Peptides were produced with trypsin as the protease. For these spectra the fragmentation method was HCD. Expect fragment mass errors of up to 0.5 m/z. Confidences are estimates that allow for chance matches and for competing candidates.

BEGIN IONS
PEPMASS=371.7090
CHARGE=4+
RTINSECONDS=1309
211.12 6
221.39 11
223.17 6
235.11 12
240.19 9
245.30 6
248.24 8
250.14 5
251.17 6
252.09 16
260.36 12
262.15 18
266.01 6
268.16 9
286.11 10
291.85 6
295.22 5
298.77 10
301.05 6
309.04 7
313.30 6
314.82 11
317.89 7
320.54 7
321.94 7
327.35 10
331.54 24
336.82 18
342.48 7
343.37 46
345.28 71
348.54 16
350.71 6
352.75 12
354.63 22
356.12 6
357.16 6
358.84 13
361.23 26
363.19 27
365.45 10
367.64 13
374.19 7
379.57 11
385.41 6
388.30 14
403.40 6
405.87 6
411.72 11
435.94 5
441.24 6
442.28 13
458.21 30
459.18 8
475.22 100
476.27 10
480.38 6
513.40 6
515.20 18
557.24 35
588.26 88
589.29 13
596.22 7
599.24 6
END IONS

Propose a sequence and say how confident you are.
NHTATHLLHQALK
Estimated confidence: high, 99%

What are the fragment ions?
252.09 (b(2)), 388.30 (b(7)^2), 442.28 (y(4)-NH3), 260.36 (y(2)), 235.11 (b(2)-NH3)

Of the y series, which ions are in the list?
y2.

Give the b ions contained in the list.
b2 and b7.